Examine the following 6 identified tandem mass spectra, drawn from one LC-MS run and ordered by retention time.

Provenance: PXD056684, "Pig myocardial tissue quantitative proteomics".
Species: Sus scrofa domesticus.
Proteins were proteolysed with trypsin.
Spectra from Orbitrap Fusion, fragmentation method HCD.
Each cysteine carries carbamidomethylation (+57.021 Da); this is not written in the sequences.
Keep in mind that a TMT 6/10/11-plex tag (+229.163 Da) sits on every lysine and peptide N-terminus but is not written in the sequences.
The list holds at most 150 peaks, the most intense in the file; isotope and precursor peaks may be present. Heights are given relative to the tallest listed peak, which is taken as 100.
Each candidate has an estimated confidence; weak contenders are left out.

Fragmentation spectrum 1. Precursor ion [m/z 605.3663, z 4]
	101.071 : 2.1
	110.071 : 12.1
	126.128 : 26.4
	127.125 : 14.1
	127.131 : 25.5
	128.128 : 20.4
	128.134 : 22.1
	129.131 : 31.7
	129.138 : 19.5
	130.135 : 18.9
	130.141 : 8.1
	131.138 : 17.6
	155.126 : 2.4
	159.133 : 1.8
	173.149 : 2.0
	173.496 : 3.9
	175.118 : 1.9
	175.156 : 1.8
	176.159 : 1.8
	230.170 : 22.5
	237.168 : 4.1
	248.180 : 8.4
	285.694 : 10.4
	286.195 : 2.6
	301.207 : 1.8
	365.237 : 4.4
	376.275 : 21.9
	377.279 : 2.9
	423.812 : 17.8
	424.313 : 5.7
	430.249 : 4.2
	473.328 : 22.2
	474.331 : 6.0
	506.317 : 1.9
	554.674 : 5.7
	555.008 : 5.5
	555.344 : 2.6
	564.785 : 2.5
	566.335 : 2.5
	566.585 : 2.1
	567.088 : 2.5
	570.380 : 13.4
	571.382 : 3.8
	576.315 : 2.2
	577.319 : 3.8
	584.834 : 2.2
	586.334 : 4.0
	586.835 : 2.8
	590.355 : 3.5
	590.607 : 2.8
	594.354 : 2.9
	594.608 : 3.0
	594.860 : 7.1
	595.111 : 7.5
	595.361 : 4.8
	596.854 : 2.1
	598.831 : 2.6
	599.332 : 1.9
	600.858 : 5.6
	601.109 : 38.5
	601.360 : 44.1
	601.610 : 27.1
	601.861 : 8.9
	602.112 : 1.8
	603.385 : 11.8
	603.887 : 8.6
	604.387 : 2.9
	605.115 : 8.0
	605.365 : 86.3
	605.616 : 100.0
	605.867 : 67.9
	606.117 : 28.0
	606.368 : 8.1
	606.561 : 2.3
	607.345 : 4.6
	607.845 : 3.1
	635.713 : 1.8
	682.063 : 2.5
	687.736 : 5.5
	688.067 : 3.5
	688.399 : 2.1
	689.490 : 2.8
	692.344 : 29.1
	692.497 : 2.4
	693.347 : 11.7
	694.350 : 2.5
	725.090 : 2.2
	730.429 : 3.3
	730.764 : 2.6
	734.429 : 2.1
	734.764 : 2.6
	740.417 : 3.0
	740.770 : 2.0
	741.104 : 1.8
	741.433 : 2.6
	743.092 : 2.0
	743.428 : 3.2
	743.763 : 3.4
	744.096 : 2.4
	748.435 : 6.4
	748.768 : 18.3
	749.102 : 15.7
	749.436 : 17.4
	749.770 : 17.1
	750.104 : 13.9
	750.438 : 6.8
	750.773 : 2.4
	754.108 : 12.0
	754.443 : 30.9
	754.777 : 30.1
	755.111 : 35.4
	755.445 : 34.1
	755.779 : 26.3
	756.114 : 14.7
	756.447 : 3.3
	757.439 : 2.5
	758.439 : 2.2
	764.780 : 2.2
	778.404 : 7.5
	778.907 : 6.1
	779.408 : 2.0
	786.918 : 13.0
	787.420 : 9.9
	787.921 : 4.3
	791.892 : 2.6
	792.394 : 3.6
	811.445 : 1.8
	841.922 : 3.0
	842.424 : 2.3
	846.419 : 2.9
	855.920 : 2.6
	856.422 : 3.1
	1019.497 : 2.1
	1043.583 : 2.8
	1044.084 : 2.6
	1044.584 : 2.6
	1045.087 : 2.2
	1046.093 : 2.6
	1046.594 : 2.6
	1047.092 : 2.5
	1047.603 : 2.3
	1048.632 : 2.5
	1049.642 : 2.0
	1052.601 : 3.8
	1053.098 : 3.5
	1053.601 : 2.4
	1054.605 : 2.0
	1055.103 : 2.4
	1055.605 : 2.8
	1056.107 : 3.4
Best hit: ERLEAQTRPFDLKK
Probability: 0.90
Assignments: 101.071 = Q immonium; 126.128 = reporter; 127.125 = reporter; 127.131 = reporter; 128.128 = reporter; 128.134 = reporter; 129.131 = reporter; 129.138 = reporter; 130.135 = reporter; 130.141 = reporter; 131.138 = reporter; 230.170 = whole tag; 376.275 = y1; 377.279 = y1 13C; 423.812 = y3 2+; 424.313 = y3 2+ 13C; 554.674 = y10 3+; 555.008 = y10 3+ 13C; 555.344 = y10 3+ 13C2; 598.831 = b8-NH3 2+; 599.332 = b8-NH3 2+ 13C; 600.858 = precursor-H2O 4+; 601.109 = precursor-NH3 4+; 601.360 = precursor-NH3 4+ 13C; 601.610 = precursor-NH3 4+ 13C2; 601.861 = precursor-NH3 4+ 13C3; 603.385 = y6 2+; 603.887 = y6 2+ 13C; 604.387 = y6 2+ 13C2; 605.365 = precursor 4+; 605.616 = precursor 4+ 13C; 605.867 = precursor 4+ 13C2; 606.117 = precursor 4+ 13C3; 607.345 = b8 2+; 607.845 = b8 2+ 13C; 740.417 = b4-NH3; 757.439 = b4; 758.439 = b4 13C; 778.404 = b11-NH3 2+; 778.907 = b11-NH3 2+ 13C; 779.408 = b11-NH3 2+ 13C2; 786.918 = b11 2+; 787.420 = b11 2+ 13C; 787.921 = b11 2+ 13C2; 811.445 = b5-NH3

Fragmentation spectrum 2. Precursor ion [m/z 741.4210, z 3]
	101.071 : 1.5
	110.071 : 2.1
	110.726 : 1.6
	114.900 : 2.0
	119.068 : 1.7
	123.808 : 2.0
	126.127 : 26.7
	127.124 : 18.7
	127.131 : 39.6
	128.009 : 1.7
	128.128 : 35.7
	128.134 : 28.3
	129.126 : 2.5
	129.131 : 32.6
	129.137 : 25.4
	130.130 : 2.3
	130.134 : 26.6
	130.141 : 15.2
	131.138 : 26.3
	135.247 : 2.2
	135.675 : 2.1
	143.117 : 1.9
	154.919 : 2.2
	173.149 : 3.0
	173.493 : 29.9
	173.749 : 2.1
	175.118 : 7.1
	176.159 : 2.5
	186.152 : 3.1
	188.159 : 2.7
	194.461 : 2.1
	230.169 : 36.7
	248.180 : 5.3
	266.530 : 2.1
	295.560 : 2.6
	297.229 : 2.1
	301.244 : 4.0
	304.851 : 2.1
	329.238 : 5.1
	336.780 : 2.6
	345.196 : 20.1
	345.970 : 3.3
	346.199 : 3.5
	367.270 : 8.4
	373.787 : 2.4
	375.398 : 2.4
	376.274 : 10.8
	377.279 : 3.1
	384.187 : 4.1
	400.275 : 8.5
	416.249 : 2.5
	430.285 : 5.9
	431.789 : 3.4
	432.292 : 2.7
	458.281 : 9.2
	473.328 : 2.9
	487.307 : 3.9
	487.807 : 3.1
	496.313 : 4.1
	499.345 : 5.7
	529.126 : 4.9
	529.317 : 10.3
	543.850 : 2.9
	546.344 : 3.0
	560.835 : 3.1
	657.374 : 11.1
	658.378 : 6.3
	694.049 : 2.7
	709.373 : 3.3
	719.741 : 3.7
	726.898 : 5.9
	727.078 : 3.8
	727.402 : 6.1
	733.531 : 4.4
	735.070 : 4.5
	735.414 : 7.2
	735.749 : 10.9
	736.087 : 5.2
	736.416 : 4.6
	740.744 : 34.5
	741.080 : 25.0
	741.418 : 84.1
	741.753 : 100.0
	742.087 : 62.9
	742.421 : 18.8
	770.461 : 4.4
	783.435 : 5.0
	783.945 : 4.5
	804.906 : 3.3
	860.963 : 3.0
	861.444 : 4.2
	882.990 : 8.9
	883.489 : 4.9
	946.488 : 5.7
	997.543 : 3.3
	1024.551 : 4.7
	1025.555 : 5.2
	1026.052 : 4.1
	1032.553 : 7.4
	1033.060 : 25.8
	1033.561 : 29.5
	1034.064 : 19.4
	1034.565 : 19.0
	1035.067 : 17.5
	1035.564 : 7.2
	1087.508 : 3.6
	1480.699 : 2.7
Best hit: DIAQLSGTSEEEKK
Probability: 0.99
Assignments: 101.071 = Q immonium; 126.127 = reporter; 127.124 = reporter; 127.131 = reporter; 128.128 = reporter; 128.134 = reporter; 129.126 = reporter; 129.131 = reporter; 129.137 = reporter; 130.130 = reporter; 130.134 = reporter; 130.141 = reporter; 131.138 = reporter; 230.169 = whole tag; 345.196 = b1; 346.199 = b1 13C; 367.270 = y2 2+; 376.274 = y1; 377.279 = y1 13C; 430.285 = a2; 431.789 = y3 2+; 432.292 = y3 2+ 13C; 458.281 = b2; 487.307 = y4-H2O 2+; 487.807 = y4-H2O 2+ 13C; 496.313 = y4 2+; 529.317 = b3; 560.835 = y5 2+; 657.374 = b4; 658.378 = b4 13C; 726.898 = y9 2+; 727.402 = y9 2+ 13C; 733.531 = y2; 735.414 = precursor-H2O 3+; 735.749 = precursor-NH3 3+; 736.087 = precursor-NH3 3+ 13C; 736.416 = precursor-NH3 3+ 13C2; 741.418 = precursor 3+; 741.753 = precursor 3+ 13C; 742.087 = precursor 3+ 13C2; 742.421 = precursor 3+ 13C3; 770.461 = b5; 783.435 = y10 2+; 882.990 = y12 2+; 883.489 = y12 2+ 13C; 997.543 = b8-H2O

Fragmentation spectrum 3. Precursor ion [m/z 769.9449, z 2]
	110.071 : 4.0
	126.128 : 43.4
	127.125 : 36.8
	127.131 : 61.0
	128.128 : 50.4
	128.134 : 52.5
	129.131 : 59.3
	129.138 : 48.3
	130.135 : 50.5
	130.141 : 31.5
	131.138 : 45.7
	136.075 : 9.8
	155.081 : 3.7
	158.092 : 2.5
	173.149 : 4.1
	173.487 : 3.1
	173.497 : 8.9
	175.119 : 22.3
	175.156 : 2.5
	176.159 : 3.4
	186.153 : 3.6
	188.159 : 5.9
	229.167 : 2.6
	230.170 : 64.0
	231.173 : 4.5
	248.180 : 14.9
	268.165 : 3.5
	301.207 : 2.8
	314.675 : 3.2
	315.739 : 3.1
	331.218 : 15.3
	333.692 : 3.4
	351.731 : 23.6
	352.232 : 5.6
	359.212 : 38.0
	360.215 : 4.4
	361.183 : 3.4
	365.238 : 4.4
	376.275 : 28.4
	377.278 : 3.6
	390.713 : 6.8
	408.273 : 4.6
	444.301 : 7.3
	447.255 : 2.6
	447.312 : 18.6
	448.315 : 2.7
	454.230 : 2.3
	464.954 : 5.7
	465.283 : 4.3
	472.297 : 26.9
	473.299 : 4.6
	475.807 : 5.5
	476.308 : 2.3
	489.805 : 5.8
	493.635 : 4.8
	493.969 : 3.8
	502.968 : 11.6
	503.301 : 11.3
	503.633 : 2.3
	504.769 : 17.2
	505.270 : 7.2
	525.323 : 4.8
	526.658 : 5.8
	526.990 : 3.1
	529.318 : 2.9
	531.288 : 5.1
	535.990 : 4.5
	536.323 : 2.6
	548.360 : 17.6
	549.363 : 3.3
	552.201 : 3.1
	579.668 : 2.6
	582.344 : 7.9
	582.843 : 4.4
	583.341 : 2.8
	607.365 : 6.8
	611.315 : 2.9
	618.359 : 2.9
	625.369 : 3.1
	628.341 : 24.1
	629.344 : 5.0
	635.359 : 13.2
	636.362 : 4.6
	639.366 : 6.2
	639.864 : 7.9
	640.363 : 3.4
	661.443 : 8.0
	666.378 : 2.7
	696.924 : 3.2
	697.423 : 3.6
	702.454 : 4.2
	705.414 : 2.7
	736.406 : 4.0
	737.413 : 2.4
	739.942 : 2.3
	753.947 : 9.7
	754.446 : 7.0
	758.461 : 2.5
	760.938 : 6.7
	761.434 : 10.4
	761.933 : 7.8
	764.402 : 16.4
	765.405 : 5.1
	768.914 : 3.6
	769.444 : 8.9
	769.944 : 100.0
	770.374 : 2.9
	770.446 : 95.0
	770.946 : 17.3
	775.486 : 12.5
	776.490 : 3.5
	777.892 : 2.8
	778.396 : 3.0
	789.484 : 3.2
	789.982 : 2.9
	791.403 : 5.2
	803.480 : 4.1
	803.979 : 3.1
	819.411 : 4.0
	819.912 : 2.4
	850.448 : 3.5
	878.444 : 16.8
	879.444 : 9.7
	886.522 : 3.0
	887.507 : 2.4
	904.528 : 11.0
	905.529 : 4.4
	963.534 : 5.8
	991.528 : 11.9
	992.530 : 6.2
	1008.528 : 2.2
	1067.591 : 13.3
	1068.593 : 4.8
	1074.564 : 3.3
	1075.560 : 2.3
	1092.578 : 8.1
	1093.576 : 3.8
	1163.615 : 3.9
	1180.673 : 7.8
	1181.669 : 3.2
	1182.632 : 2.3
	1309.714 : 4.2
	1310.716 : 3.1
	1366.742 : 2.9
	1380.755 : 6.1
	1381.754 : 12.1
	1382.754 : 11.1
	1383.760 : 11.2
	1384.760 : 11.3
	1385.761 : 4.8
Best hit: ELYENLTAK
Probability: 0.99
Assignments: 126.128 = reporter; 127.125 = reporter; 127.131 = reporter; 128.128 = reporter; 128.134 = reporter; 129.131 = reporter; 129.138 = reporter; 130.135 = reporter; 130.141 = reporter; 131.138 = reporter; 136.075 = Y immonium; 230.170 = whole tag; 231.173 = whole tag 13C; 331.218 = a1; 359.212 = b1; 360.215 = b1 13C; 376.275 = y1; 377.278 = y1 13C; 444.301 = a2; 447.312 = y2; 448.315 = y2 13C; 472.297 = b2; 473.299 = b2 13C; 548.360 = y3; 549.363 = y3 13C; 607.365 = a3; 635.359 = b3; 636.362 = b3 13C; 661.443 = y4; 736.406 = a4; 737.413 = a4 13C; 758.461 = y5-NH3; 760.938 = precursor-H2O 2+; 761.434 = precursor-NH3 2+; 761.933 = precursor-NH3 2+ 13C; 764.402 = b4; 765.405 = b4 13C; 769.944 = precursor 2+; 770.446 = precursor 2+ 13C; 770.946 = precursor 2+ 13C2; 775.486 = y5; 776.490 = y5 13C; 850.448 = a5; 878.444 = b5; 879.444 = b5 13C; 886.522 = y6-H2O; 887.507 = y6-NH3; 904.528 = y6; 905.529 = y6 13C; 963.534 = a6; 991.528 = b6; 992.530 = b6 13C; 1067.591 = y7; 1068.593 = y7 13C; 1074.564 = b7-H2O; 1075.560 = b7-H2O 13C; 1092.578 = b7; 1093.576 = b7 13C; 1163.615 = b8; 1180.673 = y8; 1181.669 = y8 13C

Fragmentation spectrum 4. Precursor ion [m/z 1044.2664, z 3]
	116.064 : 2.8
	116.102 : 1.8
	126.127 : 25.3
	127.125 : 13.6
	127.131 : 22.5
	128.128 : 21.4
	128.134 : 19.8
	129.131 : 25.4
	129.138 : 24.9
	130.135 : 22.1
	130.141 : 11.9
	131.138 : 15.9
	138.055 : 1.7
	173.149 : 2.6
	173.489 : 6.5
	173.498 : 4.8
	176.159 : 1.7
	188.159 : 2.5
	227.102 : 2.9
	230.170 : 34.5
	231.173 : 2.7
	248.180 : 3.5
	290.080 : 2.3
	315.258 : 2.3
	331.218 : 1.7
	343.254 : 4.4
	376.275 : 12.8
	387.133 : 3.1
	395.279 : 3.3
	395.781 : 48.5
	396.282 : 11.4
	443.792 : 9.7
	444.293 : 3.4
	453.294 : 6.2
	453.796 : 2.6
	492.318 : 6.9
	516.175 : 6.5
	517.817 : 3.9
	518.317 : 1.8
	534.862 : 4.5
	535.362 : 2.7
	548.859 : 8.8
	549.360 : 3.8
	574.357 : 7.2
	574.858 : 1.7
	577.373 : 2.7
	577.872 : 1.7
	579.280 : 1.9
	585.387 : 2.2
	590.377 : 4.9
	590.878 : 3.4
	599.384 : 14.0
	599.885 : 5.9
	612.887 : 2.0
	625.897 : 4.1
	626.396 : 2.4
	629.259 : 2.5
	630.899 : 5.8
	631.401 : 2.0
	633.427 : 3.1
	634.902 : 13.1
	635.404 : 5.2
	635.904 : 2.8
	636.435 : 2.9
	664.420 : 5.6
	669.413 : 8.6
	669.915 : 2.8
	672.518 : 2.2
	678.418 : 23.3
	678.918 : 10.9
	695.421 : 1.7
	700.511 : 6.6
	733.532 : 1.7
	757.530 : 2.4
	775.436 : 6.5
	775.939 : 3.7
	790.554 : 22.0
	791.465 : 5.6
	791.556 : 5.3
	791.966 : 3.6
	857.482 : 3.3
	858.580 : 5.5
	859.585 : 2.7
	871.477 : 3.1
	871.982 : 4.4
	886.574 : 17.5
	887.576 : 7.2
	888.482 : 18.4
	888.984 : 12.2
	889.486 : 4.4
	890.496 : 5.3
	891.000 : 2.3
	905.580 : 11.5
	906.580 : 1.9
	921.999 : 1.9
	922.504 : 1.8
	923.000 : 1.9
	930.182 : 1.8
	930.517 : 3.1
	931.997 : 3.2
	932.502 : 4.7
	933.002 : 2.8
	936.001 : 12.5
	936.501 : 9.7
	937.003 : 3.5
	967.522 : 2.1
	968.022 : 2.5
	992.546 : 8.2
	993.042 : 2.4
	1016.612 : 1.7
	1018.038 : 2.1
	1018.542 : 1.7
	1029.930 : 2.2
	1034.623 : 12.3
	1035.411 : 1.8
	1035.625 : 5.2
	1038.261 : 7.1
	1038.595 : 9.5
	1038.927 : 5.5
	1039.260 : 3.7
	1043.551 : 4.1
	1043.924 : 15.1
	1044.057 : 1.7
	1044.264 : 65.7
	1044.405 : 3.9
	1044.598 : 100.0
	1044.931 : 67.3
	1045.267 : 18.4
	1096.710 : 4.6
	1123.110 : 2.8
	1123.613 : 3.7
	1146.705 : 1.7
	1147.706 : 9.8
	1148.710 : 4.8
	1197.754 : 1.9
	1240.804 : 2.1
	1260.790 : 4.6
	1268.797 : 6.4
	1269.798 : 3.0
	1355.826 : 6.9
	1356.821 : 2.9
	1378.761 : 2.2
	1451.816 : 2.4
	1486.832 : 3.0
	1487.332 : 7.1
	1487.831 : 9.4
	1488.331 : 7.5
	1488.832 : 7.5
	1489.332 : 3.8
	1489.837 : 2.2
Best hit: LKGEPLTASPECEIIEDGKK
Probability: 0.99
Assignments: 126.127 = reporter; 127.125 = reporter; 127.131 = reporter; 128.128 = reporter; 128.134 = reporter; 129.131 = reporter; 129.138 = reporter; 130.135 = reporter; 130.141 = reporter; 131.138 = reporter; 227.102 = int EP; 230.170 = whole tag; 231.173 = whole tag 13C; 290.080 = int EC; 315.258 = a1; 343.254 = b1; 376.275 = y1; 387.133 = int PEC; 395.781 = y3 2+; 396.282 = y3 2+ 13C; 443.792 = b4 2+; 444.293 = b4 2+ 13C; 453.294 = y4 2+; 453.796 = y4 2+ 13C; 492.318 = b5 2+; 516.175 = int PECE; 517.817 = y5 2+; 518.317 = y5 2+ 13C; 548.859 = b6 2+; 549.360 = b6 2+ 13C; 574.357 = y6 2+; 574.858 = y6 2+ 13C; 590.377 = b7-H2O 2+; 590.878 = b7-H2O 2+ 13C; 599.384 = b7 2+; 599.885 = b7 2+ 13C; 625.897 = b8-H2O 2+; 626.396 = b8-H2O 2+ 13C; 629.259 = int PECEI; 630.899 = y7 2+; 631.401 = y7 2+ 13C; 634.902 = b8 2+; 635.404 = b8 2+ 13C; 635.904 = b8 2+ 13C2; 669.413 = b9-H2O 2+; 669.915 = b9-H2O 2+ 13C; 672.518 = a2; 678.418 = b9 2+; 678.918 = b9 2+ 13C; 695.421 = y8 2+; 700.511 = b2; 733.532 = y2; 757.530 = b3; 775.436 = y9 2+; 775.939 = y9 2+ 13C; 790.554 = y3; 791.465 = b11 2+; 791.556 = y3 13C; 791.966 = b11 2+ 13C; 858.580 = a4; 859.585 = a4 13C; 871.477 = b12 2+; 871.982 = b12 2+ 13C; 886.574 = b4; 887.576 = y4-H2O; 888.482 = y11 2+; 888.984 = y11 2+ 13C; 889.486 = y11 2+ 13C2; 905.580 = y4; 906.580 = y4 13C; 930.182 = y19 3+; 930.517 = y19 3+ 13C; 931.997 = y12 2+; 932.502 = y12 2+ 13C; 933.002 = y12 2+ 13C2; 936.001 = b13 2+; 936.501 = b13 2+ 13C; 937.003 = b13 2+ 13C2; 967.522 = y13 2+; 968.022 = y13 2+ 13C; 992.546 = b14 2+; 993.042 = b14 2+ 13C; 1016.612 = y5-H2O; 1018.038 = y14 2+; 1018.542 = y14 2+ 13C; 1034.623 = y5; 1035.625 = y5 13C; 1038.261 = precursor-H2O 3+; 1038.595 = precursor-H2O 3+ 13C; 1038.927 = precursor-H2O 3+ 13C2; 1039.260 = precursor-H2O 3+ 13C3; 1044.264 = precursor 3+; 1044.598 = precursor 3+ 13C; 1044.931 = precursor 3+ 13C2; 1045.267 = precursor 3+ 13C3; 1096.710 = b6; 1123.110 = y16 2+; 1123.613 = y16 2+ 13C; 1147.706 = y6; 1148.710 = y6 13C; 1197.754 = b7; 1240.804 = a8; 1260.790 = y7; 1268.797 = b8; 1269.798 = b8 13C; 1355.826 = b9; 1356.821 = b9 13C

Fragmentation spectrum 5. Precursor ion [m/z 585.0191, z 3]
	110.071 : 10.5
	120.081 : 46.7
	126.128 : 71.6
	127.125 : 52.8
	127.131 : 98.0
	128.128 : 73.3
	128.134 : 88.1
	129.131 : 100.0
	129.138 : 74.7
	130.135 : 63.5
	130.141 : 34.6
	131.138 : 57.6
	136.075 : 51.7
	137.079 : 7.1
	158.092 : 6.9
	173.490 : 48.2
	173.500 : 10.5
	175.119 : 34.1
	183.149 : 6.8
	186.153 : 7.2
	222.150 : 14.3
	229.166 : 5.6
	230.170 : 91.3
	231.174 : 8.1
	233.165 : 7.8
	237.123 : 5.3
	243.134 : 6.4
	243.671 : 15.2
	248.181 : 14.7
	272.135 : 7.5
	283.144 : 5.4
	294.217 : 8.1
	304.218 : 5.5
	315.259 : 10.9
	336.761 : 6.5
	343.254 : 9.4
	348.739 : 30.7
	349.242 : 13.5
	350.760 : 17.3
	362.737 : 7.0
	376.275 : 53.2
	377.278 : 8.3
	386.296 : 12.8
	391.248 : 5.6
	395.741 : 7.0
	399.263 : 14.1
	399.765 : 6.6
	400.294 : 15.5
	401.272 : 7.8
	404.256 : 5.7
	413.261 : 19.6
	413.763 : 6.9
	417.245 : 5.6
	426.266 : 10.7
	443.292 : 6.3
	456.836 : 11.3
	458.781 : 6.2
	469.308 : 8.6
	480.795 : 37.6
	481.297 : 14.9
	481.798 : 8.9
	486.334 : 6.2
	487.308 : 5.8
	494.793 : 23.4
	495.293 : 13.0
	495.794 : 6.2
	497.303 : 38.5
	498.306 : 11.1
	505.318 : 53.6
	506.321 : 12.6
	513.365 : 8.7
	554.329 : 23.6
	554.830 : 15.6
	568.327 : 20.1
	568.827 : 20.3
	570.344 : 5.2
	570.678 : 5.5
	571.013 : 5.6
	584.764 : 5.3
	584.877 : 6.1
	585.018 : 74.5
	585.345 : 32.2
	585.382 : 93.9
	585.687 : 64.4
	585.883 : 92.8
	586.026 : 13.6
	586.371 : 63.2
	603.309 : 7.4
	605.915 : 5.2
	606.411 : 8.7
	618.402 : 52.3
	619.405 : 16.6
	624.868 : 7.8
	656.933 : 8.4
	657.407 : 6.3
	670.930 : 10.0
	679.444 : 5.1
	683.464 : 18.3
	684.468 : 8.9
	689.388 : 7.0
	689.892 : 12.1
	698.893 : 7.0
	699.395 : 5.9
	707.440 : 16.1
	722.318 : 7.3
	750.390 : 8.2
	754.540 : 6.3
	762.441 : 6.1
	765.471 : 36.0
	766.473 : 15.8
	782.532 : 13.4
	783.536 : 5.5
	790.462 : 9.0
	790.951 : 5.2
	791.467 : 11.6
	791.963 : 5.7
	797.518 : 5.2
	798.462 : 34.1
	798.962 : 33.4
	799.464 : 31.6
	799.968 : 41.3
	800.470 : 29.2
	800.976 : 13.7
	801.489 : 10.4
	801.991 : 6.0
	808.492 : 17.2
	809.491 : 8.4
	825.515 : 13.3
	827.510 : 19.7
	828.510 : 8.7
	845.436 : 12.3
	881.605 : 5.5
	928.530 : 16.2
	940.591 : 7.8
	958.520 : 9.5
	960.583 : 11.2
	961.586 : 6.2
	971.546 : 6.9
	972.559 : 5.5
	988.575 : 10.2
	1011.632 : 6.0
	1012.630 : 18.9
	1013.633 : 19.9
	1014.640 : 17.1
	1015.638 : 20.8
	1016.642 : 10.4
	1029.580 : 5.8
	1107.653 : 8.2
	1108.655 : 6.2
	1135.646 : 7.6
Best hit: GRAPLTYFLEK
Probability: 0.99
Assignments: 120.081 = F immonium; 126.128 = reporter; 127.125 = reporter; 127.131 = reporter; 128.128 = reporter; 128.134 = reporter; 129.131 = reporter; 129.138 = reporter; 130.135 = reporter; 130.141 = reporter; 131.138 = reporter; 136.075 = Y immonium; 137.079 = Y immonium 13C; 222.150 = b2 2+; 230.170 = whole tag; 231.174 = whole tag 13C; 362.737 = b5 2+; 376.275 = y1; 377.278 = y1 13C; 404.256 = b6-H2O 2+; 413.261 = b6 2+; 413.763 = b6 2+ 13C; 426.266 = b2-NH3; 443.292 = b2; 486.334 = a3; 487.308 = y2-H2O; 494.793 = b7 2+; 495.293 = b7 2+ 13C; 495.794 = b7 2+ 13C2; 497.303 = b3-NH3; 498.306 = b3-NH3 13C; 505.318 = y2; 506.321 = y2 13C; 568.327 = b8 2+; 568.827 = b8 2+ 13C; 585.018 = precursor 3+; 618.402 = y3; 619.405 = y3 13C; 624.868 = b9 2+; 689.388 = b10 2+; 707.440 = b5-NH3; 765.471 = y4; 766.473 = y4 13C; 797.518 = a6; 808.492 = b6-NH3; 809.491 = b6-NH3 13C; 825.515 = b6; 928.530 = y5; 960.583 = a7; 961.586 = a7 13C; 971.546 = b7-NH3; 988.575 = b7; 1029.580 = y6; 1107.653 = a8; 1108.655 = a8 13C; 1135.646 = b8

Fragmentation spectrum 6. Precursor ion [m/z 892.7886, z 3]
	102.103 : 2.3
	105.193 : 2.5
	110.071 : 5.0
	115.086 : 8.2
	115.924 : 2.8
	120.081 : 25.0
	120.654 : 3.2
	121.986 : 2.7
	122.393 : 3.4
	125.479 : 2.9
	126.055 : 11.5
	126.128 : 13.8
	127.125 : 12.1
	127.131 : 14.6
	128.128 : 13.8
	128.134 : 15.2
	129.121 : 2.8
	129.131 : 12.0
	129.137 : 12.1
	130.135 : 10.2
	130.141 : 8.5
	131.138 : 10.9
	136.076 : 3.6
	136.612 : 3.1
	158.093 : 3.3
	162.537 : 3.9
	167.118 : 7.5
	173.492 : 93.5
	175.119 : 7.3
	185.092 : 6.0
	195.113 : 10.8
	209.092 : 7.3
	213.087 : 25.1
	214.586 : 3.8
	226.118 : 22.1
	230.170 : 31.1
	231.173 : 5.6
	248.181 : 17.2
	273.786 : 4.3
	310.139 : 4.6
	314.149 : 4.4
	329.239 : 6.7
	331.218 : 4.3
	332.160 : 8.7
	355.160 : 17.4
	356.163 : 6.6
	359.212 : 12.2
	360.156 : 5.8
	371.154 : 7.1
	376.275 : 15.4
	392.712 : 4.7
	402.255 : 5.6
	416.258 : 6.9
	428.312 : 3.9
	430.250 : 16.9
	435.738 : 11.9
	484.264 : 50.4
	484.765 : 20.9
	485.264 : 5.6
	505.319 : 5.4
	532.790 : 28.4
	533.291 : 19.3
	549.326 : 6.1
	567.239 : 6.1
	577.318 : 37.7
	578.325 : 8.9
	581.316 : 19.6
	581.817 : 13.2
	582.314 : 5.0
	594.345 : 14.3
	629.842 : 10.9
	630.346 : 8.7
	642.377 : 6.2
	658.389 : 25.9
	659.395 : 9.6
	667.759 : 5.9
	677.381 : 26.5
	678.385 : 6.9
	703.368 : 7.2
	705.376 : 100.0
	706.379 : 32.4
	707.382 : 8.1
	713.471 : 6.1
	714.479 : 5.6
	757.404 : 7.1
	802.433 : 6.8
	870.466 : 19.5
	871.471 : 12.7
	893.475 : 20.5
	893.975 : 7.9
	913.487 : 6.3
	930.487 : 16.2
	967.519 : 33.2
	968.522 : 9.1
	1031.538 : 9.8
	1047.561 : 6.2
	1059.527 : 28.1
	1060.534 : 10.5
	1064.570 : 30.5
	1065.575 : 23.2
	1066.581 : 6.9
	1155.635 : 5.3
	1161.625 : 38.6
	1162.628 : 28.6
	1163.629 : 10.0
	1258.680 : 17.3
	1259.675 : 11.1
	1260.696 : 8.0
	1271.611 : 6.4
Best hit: EAFQPQEPDFPPPPPDLEQLR
Probability: 0.99
Assignments: 120.081 = F immonium; 126.128 = reporter; 127.125 = reporter; 127.131 = reporter; 128.128 = reporter; 128.134 = reporter; 129.131 = reporter; 129.137 = reporter; 130.135 = reporter; 130.141 = reporter; 131.138 = reporter; 158.093 = y1-NH3; 167.118 = int PP-CO; 175.119 = y1; 185.092 = int PD-CO; 195.113 = int PP; 213.087 = int PD; 226.118 = int QP; 230.170 = whole tag; 231.173 = whole tag 13C; 310.139 = int PPD; 331.218 = a1; 355.160 = int PQE; 356.163 = int PQE 13C; 359.212 = b1; 360.156 = int PDF; 402.255 = a2; 416.258 = y3; 430.250 = b2; 435.738 = y7 2+; 484.264 = y8 2+; 484.765 = y8 2+ 13C; 485.264 = y8 2+ 13C2; 532.790 = y9 2+; 533.291 = y9 2+ 13C; 549.326 = a3; 567.239 = int PQEPD; 577.318 = b3; 578.325 = b3 13C; 581.316 = y10 2+; 581.817 = y10 2+ 13C; 582.314 = y10 2+ 13C2; 629.842 = y11 2+; 630.346 = y11 2+ 13C; 658.389 = y5; 659.395 = y5 13C; 677.381 = a4; 678.385 = a4 13C; 705.376 = b4; 706.379 = b4 13C; 707.382 = b4 13C2; 802.433 = b5; 870.466 = y7; 871.471 = y7 13C; 930.487 = b6; 967.519 = y8; 968.522 = y8 13C; 1031.538 = a7; 1059.527 = b7; 1060.534 = b7 13C; 1064.570 = y9; 1065.575 = y9 13C; 1066.581 = y9 13C2; 1161.625 = y10; 1162.628 = y10 13C; 1163.629 = y10 13C2; 1258.680 = y11; 1259.675 = y11 13C; 1271.611 = b9